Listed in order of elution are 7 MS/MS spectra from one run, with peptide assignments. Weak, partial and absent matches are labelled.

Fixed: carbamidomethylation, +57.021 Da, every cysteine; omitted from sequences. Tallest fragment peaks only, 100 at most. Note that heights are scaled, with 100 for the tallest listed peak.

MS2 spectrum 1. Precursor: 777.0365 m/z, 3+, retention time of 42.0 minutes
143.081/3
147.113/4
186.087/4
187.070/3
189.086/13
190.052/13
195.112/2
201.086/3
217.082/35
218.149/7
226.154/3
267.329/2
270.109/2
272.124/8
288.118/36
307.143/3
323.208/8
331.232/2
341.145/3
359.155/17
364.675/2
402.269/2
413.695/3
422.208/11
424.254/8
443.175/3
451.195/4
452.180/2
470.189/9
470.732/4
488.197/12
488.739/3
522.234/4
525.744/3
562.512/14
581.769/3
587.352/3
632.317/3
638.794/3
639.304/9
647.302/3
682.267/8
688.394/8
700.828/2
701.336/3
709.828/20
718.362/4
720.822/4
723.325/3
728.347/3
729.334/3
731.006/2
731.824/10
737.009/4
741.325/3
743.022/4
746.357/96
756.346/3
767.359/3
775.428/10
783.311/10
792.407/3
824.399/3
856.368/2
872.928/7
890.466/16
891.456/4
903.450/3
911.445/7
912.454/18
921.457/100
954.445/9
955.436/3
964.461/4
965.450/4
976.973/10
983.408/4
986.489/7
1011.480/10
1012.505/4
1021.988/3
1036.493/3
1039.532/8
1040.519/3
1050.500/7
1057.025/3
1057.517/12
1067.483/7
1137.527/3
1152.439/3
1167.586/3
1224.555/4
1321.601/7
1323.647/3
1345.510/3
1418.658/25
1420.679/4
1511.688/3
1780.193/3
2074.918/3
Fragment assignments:
143.081: int. AA
147.113: y1
186.087: int. NA
189.086: a2
195.112: int. PP
201.086: int. EA
217.082: b2
218.149: y2
226.154: int. PK
270.109: b3-H2O
272.124: int. EAA
288.118: b3
323.208: int. PPK
331.232: y3
341.145: b4-H2O
359.155: b4
402.269: y4
424.254: int. PPKT
470.189: b5-H2O
488.197: b5
525.744: y10²⁺
587.352: y6
688.394: y7
700.828: y14-H2O²⁺
709.828: y14²⁺
775.428: y8
824.399: y16²⁺
872.928: y17²⁺
890.466: y9
911.445: b9
912.454: y18-H2O²⁺
921.457: y18²⁺
976.973: y19-H2O²⁺
1012.505: y20-H2O²⁺
1050.500: y10
1057.025: y21²⁺
1137.527: y11
1224.555: y12
1321.601: y13
1418.658: y14
Best hit: SEAAEPPKTPPSSCDSTNAAIAK 99%
Modifications: only the fixed ones; Backbone bonds with an ion: 19 of 22; Protein: N-lysine methyltransferase KMT5A (KMT5A, Q9NQR1)

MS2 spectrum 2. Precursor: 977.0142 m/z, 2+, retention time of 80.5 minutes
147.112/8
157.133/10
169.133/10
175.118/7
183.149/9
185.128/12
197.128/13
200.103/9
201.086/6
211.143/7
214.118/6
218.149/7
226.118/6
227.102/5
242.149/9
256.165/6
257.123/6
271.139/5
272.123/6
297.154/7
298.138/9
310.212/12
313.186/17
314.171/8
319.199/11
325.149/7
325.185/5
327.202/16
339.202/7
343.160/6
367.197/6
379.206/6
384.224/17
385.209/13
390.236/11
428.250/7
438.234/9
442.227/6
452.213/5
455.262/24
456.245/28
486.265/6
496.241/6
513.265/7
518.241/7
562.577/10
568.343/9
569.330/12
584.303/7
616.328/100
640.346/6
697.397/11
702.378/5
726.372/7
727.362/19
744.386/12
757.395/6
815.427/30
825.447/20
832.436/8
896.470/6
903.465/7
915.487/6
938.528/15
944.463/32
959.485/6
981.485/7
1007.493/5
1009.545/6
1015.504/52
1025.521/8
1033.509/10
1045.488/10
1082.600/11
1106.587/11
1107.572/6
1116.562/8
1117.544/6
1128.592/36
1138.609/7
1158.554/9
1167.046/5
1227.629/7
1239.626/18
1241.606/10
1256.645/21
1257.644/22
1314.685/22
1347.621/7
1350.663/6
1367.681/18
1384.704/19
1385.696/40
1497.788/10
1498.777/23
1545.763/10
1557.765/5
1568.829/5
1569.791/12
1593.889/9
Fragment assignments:
147.112: y1
157.133: a2
185.128: b2
200.103: int. AQ
201.086: int. Q(+0.98)A
218.149: y2
226.118: int. QP
227.102: int. PE
242.149: int. IQ
256.165: int. AAI
257.123: int. QQ
272.123: int. Q(+0.98)AA
297.154: int. AQP
298.138: int. PEA
313.186: int. AIQ
314.171: b3
319.199: y3
367.197: b4-H2O
384.224: int. AAIQ
385.209: b4
390.236: y4
428.250: a5
438.234: b5-H2O
442.227: int. QLAE
456.245: b5
569.330: b6
616.328: y6
726.372: y7-H2O
727.362: y7-NH3
744.386: y7
815.427: y8
825.447: b8
938.528: b9
944.463: y9
1015.504: y10
1128.592: y11
1138.609: b11
1239.626: y12-NH3
1256.645: y12
1257.644: y12 13C
1367.681: y13-NH3
1384.704: y13
1497.788: y14
1568.829: y15
Best hit: ALQ(+0.98)AAIQQLAEAQPEATAK 85%; or ALQAAIQ(+0.98)QLAEAQPEATAK 10%
Positional isomers that this scan does not fully resolve.
Modifications: deamidation on Q3; Backbone bonds with an ion: 16 of 18; Protein: Stalled ribosome sensor GCN1 (GCN1, Q92616)

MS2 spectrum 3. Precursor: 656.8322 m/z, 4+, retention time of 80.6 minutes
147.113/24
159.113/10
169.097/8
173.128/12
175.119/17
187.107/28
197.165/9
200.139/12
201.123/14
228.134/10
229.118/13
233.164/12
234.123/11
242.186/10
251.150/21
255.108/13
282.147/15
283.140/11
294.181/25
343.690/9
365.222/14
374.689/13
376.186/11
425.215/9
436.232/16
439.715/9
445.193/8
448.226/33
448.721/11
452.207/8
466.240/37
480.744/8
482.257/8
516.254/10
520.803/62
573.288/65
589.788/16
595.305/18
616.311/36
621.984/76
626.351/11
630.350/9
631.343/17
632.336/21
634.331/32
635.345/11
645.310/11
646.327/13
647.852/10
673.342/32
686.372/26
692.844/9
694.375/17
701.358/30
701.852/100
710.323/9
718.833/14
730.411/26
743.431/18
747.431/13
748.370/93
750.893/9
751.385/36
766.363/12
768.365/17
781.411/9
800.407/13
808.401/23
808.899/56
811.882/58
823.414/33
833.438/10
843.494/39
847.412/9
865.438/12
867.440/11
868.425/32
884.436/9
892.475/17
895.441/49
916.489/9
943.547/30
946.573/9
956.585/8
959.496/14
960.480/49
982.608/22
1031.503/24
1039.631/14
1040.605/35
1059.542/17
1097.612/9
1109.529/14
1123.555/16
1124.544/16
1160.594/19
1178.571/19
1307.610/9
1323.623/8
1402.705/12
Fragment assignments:
147.113: y1
169.097: int. PA
173.128: int. TV-CO
201.123: int. TV
229.118: int. LD
251.150: b2
282.147: b6²⁺
283.140: int. PAN
294.181: y2
365.222: y3
374.689: b8²⁺
376.186: int. FLD
439.715: b9-NH3²⁺
448.226: b9²⁺
466.240: b5
480.744: y8²⁺
595.305: y5
616.311: y11²⁺
634.331: b7
673.342: y13²⁺
692.844: y14-H2O²⁺
694.375: y6
701.852: y14²⁺
748.370: b8
751.385: y15²⁺
808.899: y16²⁺
823.414: y7
865.438: y17²⁺
867.440: a9
895.441: b9
960.480: y8
1031.503: y20²⁺
1059.542: y9
1123.555: b11
1160.594: y10
1178.571: y24-H2O²⁺
1402.705: y14
Best hit: LHGGTPANFLDVGGGATVHQ(+0.98)VTEAFK 99%
Modifications: deamidation on Q20; Backbone bonds with an ion: 20 of 25; Protein: Succinate--CoA ligase [ADP-forming] subunit beta, mitochondrial (SUCLA2, Q9P2R7)

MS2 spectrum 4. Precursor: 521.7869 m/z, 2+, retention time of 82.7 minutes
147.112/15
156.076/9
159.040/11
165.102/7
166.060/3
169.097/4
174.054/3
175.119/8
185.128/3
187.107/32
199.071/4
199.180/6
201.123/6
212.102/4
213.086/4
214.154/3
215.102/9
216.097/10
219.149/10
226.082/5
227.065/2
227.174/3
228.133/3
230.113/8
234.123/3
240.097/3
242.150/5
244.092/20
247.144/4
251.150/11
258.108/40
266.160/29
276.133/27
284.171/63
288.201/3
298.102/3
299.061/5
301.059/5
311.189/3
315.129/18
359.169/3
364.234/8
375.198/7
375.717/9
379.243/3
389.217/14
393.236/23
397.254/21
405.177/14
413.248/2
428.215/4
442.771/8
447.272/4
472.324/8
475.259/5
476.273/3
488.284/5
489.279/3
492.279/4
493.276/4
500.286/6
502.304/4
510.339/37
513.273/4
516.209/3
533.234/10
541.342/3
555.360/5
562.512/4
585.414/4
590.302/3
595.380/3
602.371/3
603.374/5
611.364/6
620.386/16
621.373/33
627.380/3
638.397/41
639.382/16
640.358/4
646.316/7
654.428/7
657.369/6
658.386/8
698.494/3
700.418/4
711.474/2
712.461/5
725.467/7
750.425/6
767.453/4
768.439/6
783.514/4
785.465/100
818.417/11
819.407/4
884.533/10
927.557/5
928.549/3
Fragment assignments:
147.112: y1
159.040: b1
199.180: int. LI-CO
214.154: int. QL-CO
219.149: int. VF-CO
227.174: int. LI
230.113: a2
240.097: b2-H2O
242.150: int. QL
247.144: int. VF
251.150: int. IH
258.108: b2
266.160: y2-H2O
276.133: int. FQ
284.171: y2
311.189: y5-NH3²⁺
364.234: int. LIH
379.243: y3-H2O
389.217: int. FQL
393.236: y6²⁺
397.254: y3
405.177: b3
442.771: y7²⁺
488.284: int. VFQL
502.304: int. FQLI
510.339: y4
513.273: prec-NH3²⁺
516.209: b4-NH3
533.234: b4
621.373: y5-NH3
638.397: y5
646.316: b5
768.439: y6-NH3
785.465: y6
884.533: y7
Best hit: (+43.01)-DVFQLIHK 99%
Modifications: carbamylation on the N-terminus; Backbone bonds with an ion: 7 of 7; Protein: Vacuolar protein sorting-associated protein 41 homolog (VPS41, P49754)

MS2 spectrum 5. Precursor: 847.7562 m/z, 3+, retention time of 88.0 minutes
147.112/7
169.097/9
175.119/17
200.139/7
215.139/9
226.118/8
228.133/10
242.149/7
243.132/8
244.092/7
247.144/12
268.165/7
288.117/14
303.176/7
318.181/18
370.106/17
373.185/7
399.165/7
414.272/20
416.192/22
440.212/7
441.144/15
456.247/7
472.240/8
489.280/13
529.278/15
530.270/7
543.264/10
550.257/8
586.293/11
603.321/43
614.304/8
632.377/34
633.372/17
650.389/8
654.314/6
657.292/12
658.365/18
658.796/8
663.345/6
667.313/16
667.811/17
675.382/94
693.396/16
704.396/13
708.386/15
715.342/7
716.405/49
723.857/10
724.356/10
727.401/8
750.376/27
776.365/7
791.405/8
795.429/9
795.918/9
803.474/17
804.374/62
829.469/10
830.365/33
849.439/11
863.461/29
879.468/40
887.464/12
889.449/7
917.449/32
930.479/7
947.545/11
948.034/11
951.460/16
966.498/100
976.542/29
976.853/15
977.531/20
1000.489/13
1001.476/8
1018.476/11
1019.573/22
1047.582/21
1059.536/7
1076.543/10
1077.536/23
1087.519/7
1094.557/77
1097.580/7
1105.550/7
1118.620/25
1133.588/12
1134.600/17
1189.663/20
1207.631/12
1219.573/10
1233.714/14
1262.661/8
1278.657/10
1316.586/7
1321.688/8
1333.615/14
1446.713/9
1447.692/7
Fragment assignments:
175.119: y1
200.139: int. NL-CO
215.139: a2
228.133: int. NL
242.149: int. LQ
243.132: b2
303.176: y2
489.280: y4
543.264: b4
586.293: y5-NH3
603.321: y5
657.292: b5
658.796: b11-NH3²⁺
667.313: b11²⁺
667.811: b11²⁺ 13C
715.342: b12-NH3²⁺
716.405: y6
723.857: b12²⁺
724.356: b12²⁺ 13C
804.374: b6
879.468: y7
917.449: b7
966.498: y8
1000.489: b8-H2O
1001.476: b8-NH3
1059.536: y18-NH3²⁺
1076.543: y9-H2O
1077.536: y9-NH3
1087.519: b9-H2O
1094.557: y9
1105.550: b9
1207.631: y10
1219.573: b10
1316.586: b11-NH3
1321.688: y11
1333.615: b11
1446.713: b12
Best hit: LEYHNFLTSNNLQSYLNSVQR picked at isotope +1 90%
Modifications: none; Backbone bonds with an ion: 16 of 20; Protein: Nucleoporin NUP42 (NUP42, O15504)

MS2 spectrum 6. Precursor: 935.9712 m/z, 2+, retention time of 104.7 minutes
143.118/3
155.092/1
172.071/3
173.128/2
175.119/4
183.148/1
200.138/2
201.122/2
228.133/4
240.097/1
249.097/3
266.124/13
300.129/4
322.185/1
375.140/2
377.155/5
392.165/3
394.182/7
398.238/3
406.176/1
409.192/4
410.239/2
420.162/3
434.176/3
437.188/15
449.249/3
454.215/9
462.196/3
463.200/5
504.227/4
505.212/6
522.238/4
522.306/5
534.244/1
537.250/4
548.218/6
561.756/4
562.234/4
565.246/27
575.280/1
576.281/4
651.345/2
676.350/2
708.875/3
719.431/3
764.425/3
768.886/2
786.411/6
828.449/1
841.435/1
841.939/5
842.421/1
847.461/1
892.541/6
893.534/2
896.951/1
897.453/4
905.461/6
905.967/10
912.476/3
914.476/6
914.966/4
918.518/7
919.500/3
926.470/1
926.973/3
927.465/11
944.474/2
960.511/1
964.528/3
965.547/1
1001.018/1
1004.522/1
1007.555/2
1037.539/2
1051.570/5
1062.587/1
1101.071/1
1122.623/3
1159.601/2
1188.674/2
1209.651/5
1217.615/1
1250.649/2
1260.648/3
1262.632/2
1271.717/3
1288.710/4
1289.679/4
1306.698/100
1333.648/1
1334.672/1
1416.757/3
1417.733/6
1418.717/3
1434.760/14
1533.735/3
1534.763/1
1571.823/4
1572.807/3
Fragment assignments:
172.071: b1
173.128: int. SI-CO
175.119: y1
201.122: int. SI
266.124: int. QH
300.129: b2
322.185: y2
394.182: int. QHQ
409.192: a3
420.162: b3-NH3
437.188: b3
522.306: y4
537.250: a4
548.218: b4-NH3
565.246: b4
651.345: y5
708.875: y13-H2O²⁺
764.425: y6
786.411: y14²⁺
841.435: y15-H2O²⁺
841.939: y15-NH3²⁺
926.973: prec-H2O²⁺
927.465: prec-NH3²⁺
964.528: y8
1051.570: y9
1122.623: y10
1209.651: y11
1288.710: y12-H2O
1289.679: y12-NH3
1306.698: y12
1416.757: y13-H2O
1417.733: y13-NH3
1434.760: y13
1571.823: y14
Best hit: (+43.01)-QQHQPSASSILESLFR 99%
Modifications: carbamylation on the N-terminus; Backbone bonds with an ion: 13 of 15; Protein: Ubiquitin carboxyl-terminal hydrolase 24 (USP24, Q9UPU5)

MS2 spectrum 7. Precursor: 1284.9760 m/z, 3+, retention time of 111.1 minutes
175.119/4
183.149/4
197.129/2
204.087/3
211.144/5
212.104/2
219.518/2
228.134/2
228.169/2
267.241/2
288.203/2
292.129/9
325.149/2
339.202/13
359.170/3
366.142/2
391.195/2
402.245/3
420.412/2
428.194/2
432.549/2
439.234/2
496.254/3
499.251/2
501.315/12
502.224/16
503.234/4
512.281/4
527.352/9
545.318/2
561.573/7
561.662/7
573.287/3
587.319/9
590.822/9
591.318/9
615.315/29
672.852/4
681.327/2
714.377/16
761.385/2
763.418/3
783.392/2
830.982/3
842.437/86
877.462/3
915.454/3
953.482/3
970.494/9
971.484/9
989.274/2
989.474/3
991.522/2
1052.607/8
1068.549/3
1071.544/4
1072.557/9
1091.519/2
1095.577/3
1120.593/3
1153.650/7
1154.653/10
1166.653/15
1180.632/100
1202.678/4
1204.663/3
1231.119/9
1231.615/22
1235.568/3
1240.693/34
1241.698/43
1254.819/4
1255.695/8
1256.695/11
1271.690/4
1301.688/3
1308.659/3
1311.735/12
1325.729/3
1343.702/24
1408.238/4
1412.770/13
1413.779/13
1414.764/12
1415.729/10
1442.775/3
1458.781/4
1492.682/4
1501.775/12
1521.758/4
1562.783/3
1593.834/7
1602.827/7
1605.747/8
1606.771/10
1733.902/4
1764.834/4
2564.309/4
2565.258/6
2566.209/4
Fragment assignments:
175.119: y1
183.149: int. PL-CO
211.144: int. PL
212.104: int. NP
228.134: b2
228.169: int. VK
288.203: y2
292.129: int. YQ
339.202: int. PLQ
359.170: int. PNF
391.195: b3
402.245: y3
501.315: y4
502.224: b4-NH3
590.822: y10²⁺
591.318: y10²⁺ 13C
615.315: b5-NH3
714.377: b6-NH3
842.437: y7
970.494: y8
1052.607: b9-NH3
1166.653: b10-NH3
1180.632: y10
1343.702: y11
1501.775: y13
1602.827: y14
Best hit: QVYQIVKPLNPNFCFLQCTSAYPLQPEDVNLR picked at isotope +1 45%; or QVYQ(+0.98)IVKPLNPNFCFLQCTSAYPLQPEDVNLR 15%; or QVYQIVKPLN(+0.98)PNFCFLQCTSAYPLQPEDVNLR 10%; or QVYQIVKPLNPNFCFLQ(+0.98)CTSAYPLQPEDVNLR 10%

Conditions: Derived from Homo sapiens. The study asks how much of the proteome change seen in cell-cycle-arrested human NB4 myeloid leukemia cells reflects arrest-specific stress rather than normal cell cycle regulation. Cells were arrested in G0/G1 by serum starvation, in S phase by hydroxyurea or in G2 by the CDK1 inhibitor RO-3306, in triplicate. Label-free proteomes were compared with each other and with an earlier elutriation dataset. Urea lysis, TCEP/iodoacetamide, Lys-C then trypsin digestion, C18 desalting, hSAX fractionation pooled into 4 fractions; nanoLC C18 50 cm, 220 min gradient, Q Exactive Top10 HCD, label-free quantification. Recorded for this sample: strain: NB4; material: cells; medium: RPMI-1640; method: label-free nanoLC-MS/MS, Q Exactive, Top10 HCD. Enzyme: trypsin. MS/MS fragmentation: HCD.